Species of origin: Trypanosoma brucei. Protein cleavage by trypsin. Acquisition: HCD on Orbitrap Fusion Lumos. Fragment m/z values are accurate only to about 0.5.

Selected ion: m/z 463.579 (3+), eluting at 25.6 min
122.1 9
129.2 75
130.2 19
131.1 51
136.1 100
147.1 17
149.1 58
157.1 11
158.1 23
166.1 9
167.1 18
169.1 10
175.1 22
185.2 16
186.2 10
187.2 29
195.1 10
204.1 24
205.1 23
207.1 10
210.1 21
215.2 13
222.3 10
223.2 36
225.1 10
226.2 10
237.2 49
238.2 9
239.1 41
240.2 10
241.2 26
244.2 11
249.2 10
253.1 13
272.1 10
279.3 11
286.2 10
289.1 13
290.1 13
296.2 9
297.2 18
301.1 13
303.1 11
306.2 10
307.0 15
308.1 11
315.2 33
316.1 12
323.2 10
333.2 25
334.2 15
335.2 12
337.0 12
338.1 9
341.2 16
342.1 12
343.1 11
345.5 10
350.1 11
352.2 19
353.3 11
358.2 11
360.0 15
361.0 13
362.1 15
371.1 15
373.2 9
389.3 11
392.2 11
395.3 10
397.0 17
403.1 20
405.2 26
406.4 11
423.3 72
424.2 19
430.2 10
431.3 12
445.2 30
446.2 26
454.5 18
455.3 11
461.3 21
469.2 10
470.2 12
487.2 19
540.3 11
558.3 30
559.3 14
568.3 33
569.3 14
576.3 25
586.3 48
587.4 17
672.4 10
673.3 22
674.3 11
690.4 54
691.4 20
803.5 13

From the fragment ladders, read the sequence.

Precursor neutral mass is 1387.715 Da (m/z 463.579, charge state 3+).

y ladder, starting at 19.018 for water plus a proton, read from the C-terminus:
y1 147.1: +128.1 = K/Q
y2 204.1: +57.0 = G
y3 333.2: +129.1 = E
y4 461.3: +128.1 = K/Q
y5 576.3: +115.0 = D
y6 690.4: +114.1 = N
y7 803.5: +113.1 = L/I
What is left from the last y ion to MH+: 585.2 = unidentified residues

b series read N-terminus first; origin at a proton (1.007):
b2 239.1: +238.1 = a gap consistent with H + T
b3 352.2: +113.1 = L/I
b4 423.3: +71.1 = A
b5 586.3: +163.0 = Y

Sequence with mass gaps: [238.1 Da]LAYLND(K/Q)EG(K/Q). Each L may be isoleucine.

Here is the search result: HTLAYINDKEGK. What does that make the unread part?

- HT: calculated 238.107, observed 238.1
Total: 1387.710 Da calculated, 1387.715 Da from the precursor.

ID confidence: 99%
Matched peaks: 129.2 y1-H2O, 136.1 Y immonium, 147.1 y1, 187.2 y2-NH3, 204.1 y2, 239.1 b2, 315.2 y3-H2O, 333.2 y3, 352.2 b3, 405.2 b4-H2O, 423.3 b4, 424.2 b4 iso1, 461.3 y4, 558.3 y5-H2O or a5, 568.3 b5-H2O, 569.3 b5-H2O iso1, 576.3 y5, 586.3 b5, 587.4 b5 iso1, 690.4 y6, 691.4 y6 iso1, 803.5 y7